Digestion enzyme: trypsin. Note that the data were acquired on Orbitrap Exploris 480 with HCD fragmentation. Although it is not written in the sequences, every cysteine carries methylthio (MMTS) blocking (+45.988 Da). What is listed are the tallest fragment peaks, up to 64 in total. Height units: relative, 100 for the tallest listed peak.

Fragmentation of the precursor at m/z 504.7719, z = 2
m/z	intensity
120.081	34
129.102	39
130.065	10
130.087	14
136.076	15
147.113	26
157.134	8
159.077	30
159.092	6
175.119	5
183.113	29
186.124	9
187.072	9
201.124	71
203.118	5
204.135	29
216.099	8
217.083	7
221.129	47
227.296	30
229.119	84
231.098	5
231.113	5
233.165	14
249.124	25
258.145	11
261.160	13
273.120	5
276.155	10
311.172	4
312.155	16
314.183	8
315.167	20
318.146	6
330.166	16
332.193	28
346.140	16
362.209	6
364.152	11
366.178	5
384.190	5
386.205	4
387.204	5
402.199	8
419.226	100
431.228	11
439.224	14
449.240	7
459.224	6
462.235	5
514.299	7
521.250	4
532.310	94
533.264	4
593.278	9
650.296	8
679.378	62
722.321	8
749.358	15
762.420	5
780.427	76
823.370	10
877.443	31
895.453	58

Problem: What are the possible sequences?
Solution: LDTFLSQGK, confident

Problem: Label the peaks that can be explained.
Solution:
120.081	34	F immonium
129.102	39	y1-H2O
130.065	10	?
130.087	14	y1-NH3
136.076	15	?
147.113	26	y1
157.134	8	?
159.077	30	?
159.092	6	?
175.119	5	?
183.113	29	?
186.124	9	y2-H2O
187.072	9	?
201.124	71	a2
203.118	5	?
204.135	29	y2
216.099	8	internal SQ
217.083	7	internal DT
221.129	47	internal TF-CO
227.296	30	?
229.119	84	b2
231.098	5	?
231.113	5	internal TF-H2O
233.165	14	internal FL-CO
249.124	25	internal TF
258.145	11	y5-NH3++
261.160	13	internal FL
273.120	5	internal SQG
276.155	10	?
311.172	4	?
312.155	16	b3-H2O
314.183	8	y3-H2O
315.167	20	y3-NH3
318.146	6	?
330.166	16	b3
332.193	28	y3
346.140	16	internal DTF-H2O
362.209	6	internal TFL
364.152	11	internal DTF
366.178	5	?
384.190	5	?
386.205	4	internal LSQG
387.204	5	?
402.199	8	y4-NH3
419.226	100	y4
431.228	11	?
439.224	14	y8-H2O++
449.240	7	internal TFLS
459.224	6	b4-H2O
462.235	5	?
514.299	7	y5-H2O
521.250	4	?
532.310	94	y5
533.264	4	?
593.278	9	?
650.296	8	?
679.378	62	y6
722.321	8	?
749.358	15	?
762.420	5	y7-H2O
780.427	76	y7
823.370	10	?
877.443	31	y8-H2O
895.453	58	y8

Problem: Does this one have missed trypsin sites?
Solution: No.